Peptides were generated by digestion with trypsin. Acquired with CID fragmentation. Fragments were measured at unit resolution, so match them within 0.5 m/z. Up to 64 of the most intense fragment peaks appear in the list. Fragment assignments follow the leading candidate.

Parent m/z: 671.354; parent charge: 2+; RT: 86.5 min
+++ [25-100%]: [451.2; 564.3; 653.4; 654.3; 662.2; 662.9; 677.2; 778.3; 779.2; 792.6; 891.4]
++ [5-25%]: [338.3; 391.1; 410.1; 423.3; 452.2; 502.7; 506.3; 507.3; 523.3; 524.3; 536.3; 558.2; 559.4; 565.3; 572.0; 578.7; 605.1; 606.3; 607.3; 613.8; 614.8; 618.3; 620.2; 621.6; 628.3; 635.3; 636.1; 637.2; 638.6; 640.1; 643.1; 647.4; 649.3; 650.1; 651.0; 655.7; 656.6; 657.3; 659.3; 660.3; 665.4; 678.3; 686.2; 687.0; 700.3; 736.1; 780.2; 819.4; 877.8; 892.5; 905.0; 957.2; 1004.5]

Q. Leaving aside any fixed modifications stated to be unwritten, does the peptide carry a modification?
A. Yes. Present: cyclisation to pyroglutamate on the N-terminus.

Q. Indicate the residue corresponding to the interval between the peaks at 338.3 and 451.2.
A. Observed difference: 112.9. Matching residue: leucine or isoleucine (L/I). Residue mass: 113.1.

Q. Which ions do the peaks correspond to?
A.
y3 +SER: 391.1
y4 +D: 506.3
y5 +N: 620.2
y6 +G: 677.2
y7 +T: 778.3
y8 +L: 891.4
y9 +L: 1004.5
y10++ +I: 559.4
b3 +[Gln->pyro-Glu]-QII: 338.3
b4 +L: 451.2
b5 +L: 564.3
b6 +T: 665.4
y6-H2O: 659.3
b6-H2O: 647.4
b8-NH3: 819.4
a4: 423.3
a5: 536.3
p-H2O++: 662.2
b4 13C: 452.2
b5 13C: 565.3
y6 13C: 678.3
y7 13C: 779.2
y8 13C: 892.5

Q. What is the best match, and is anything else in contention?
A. [Gln->pyro-Glu]-QIILLTGNDSER (very strong)

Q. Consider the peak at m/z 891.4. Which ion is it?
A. The peak at m/z 891.4 is assigned to y8, which represents the last 8 residues (LTGNDSER), charge 1+.

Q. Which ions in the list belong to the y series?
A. y3, y4, y5, y6, y7, y8, y9 and y10.

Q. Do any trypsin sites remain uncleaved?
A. It has none.